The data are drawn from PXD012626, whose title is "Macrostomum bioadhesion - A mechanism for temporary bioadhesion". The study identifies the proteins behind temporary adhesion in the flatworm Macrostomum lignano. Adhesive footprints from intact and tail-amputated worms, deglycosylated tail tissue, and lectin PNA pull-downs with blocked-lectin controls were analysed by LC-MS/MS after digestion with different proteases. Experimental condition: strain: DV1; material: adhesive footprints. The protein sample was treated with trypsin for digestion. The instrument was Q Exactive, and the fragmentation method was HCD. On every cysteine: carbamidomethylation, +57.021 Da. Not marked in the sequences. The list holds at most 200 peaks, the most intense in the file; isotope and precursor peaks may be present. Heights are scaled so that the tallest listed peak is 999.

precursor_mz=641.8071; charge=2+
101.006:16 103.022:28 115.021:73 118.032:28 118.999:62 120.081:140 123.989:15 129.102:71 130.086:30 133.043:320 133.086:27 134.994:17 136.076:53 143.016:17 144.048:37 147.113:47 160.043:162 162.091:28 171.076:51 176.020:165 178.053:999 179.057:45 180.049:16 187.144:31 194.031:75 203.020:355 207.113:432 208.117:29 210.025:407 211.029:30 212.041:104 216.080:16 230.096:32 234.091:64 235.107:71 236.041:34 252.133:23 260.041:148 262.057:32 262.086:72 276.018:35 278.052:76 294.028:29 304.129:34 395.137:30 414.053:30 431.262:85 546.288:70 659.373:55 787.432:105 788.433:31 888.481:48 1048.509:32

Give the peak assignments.
* 147.113 = y1 +K
* 431.262 = y4 +GNL
* 546.288 = y5 +D
* 659.373 = y6 +I
* 787.432 = y8 +GA
* 888.481 = y9 +T
* 1048.509 = y10 +C
* 235.107 = b2 +SF
* 395.137 = b3 +C
* 129.102 = y1-H2O
* 130.086 = y1-NH3
* 207.113 = a2
* 120.081 = immonium F
* 133.043 = immonium C(cam)
* 208.117 = a2 isotope
* 788.433 = y8 isotope

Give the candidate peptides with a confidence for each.
* SFCTGAIDGNLK (99%)